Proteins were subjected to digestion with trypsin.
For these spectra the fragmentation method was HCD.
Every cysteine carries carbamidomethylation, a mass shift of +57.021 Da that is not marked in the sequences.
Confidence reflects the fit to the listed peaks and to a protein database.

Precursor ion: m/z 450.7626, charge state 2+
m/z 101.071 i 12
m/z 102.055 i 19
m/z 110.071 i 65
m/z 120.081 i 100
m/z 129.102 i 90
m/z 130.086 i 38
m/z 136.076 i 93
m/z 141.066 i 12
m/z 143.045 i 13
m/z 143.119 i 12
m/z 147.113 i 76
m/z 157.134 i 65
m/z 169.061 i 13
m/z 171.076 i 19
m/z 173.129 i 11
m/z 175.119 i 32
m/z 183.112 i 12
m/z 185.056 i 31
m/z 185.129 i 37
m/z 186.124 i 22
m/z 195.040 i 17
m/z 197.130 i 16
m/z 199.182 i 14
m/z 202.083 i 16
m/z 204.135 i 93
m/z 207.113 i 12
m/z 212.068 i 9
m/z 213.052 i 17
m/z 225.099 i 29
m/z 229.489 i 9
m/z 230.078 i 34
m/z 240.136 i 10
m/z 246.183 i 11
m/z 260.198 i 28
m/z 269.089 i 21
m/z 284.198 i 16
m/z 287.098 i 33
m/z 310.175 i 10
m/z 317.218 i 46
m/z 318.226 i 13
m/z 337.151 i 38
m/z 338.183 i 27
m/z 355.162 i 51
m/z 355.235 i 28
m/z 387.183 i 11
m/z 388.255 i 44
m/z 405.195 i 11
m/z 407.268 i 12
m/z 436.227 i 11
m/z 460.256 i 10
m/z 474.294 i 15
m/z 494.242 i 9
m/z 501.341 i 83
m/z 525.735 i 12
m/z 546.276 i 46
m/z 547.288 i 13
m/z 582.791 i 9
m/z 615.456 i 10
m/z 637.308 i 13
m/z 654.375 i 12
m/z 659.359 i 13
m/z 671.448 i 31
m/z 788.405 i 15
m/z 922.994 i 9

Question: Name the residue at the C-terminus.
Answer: K (lysine).

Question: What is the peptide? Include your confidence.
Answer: DNGIIAIGK (confident)

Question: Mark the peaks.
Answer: 204.135: y2, 129.102: y1-H2O, 501.341: y5, 147.113: y1, 317.218: y3, 388.255: y4, 130.086: y1-NH3, 230.078: b2, 287.098: b3, 671.448: y7, 355.235: int. GIIA, 186.124: y2-H2O, 269.089: b3-H2O, 213.052: b2-NH3, 284.198: int. GII, 202.083: a2, 212.068: b2-H2O

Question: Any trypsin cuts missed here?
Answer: No missed cleavages.